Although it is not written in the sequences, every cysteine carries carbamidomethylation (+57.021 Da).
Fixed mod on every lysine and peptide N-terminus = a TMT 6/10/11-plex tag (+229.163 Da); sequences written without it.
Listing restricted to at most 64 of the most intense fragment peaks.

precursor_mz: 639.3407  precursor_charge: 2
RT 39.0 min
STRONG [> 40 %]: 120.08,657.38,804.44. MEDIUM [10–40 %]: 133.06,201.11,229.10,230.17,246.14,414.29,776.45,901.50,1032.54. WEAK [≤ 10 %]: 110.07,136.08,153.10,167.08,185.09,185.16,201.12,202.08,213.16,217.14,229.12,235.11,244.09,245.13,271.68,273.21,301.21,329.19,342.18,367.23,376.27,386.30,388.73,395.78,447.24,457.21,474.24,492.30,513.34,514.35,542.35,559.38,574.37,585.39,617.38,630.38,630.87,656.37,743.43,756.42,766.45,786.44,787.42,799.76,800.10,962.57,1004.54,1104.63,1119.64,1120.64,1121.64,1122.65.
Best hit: AIQDFPMIN
Confidence in the match: very strong, 99%
PTMs: only the fixed ones | Chemical formula: C55[13C]4H93N12[15N]O16S | Precursor mass error: -1.6 ppm | Matched intensity: 79%
Peak identities: Imm-F at 120.08; y1 at 133.06; int. PM-CO at 201.11; int. PM at 229.10; y2-NH3 at 229.12; intact tag at 230.17; int. QD at 244.09; int. FP at 245.13; y2 at 246.14; a1 at 273.21; b1 at 301.21; int. PMI at 342.18; a2 at 386.30; b2 at 414.29; y4-NH3 at 457.21; y4 at 474.24; a3 at 514.35; b3 at 542.35; b4 at 657.38; a5 at 776.45; b5-H2O at 786.44; b5-NH3 at 787.42; b5 at 804.44; b6 at 901.50; a7 at 1004.54; b7 at 1032.54

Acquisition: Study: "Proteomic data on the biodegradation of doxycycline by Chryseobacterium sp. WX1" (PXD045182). Biological source: Chryseobacterium sp. P567. Sample details: strain: WX1; material: cells; time: 24 h; medium: doxycycline degradation medium. Peptides were generated by digestion with trypsin. The instrument was Orbitrap Exploris 480, and the fragmentation method was HCD.